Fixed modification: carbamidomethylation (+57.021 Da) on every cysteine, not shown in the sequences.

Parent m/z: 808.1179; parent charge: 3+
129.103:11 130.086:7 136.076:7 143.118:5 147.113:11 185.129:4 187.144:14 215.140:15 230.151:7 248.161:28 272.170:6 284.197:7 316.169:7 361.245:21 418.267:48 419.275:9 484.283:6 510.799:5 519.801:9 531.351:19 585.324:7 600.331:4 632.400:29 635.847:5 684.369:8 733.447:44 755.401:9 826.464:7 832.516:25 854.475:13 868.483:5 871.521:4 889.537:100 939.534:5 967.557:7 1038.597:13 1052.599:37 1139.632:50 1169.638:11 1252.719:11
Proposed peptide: [Acetyl]-GKGLGTEAVLAMLSYGVTTLGLTK
Certainty: strong, 85%
Alternatives: GK[Acetyl]GLGTEAVLAMLSYGVTTLGLTK (very weak, 10%)
PTMs: acetylation on the N-terminus
Formula: C108H184N26O34S
Calculated mass: 2421.3189 Da
Matched intensity: 79%
Bonds covered: 12 of 23
Source protein: Alpha/beta-tubulin-N-acetyltransferase 9 (NAT9, Q9BTE0)
Position in protein: 117-140
Taxon: Homo sapiens
Precursor neutral mass: 2421.332 Da
Ion assignments for the first candidate:
147.113  y1
248.161  y2
361.245  y3
418.267  y4
531.351  y5
632.400  y6
733.447  y7
832.516  y8
889.537  y9
1052.599  y10
1139.632  y11
1252.719  y12
129.103  y1-H2O
130.086  y1-NH3
230.151  y2-H2O
871.521  y9-H2O
185.129  int LA
187.144  int TL-CO
215.140  int TL
284.197  int AVL
316.169  int LAM
136.076  Imm-Y

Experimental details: The sample was sourced from Homo sapiens. Proteolysis: trypsin. The method of fragmentation was HCD.